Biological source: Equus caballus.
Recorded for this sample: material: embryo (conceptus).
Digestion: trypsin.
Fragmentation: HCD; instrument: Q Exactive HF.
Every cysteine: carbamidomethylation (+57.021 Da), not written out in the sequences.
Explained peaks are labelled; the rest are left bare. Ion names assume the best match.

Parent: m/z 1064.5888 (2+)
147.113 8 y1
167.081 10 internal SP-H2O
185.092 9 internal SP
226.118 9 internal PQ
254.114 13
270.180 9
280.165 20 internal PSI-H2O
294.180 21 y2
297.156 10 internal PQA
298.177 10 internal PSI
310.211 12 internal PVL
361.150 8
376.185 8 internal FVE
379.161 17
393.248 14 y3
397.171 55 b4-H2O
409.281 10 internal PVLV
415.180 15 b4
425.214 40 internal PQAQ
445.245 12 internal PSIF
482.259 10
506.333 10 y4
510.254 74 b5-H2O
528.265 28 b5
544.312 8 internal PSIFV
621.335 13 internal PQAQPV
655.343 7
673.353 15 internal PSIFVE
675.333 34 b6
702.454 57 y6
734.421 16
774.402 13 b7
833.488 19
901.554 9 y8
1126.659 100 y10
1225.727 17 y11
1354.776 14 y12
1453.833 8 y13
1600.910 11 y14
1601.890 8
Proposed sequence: (ac)-TSPSIFVEVPQAQPVLVFK
Estimated probability: 99%
Modified residues: acetylation on the N-terminus
Formula: C101H158N22O28
Precursor error: +0.7 ppm
Share of listed intensity explained: 86%
Protein match: Aspartate aminotransferase, cytoplasmic (GOT1, P08906)
Species: Equus caballus
Residues whose order the peaks leave open: T1-S4, P10-Q11, A12-Q13, P14-V15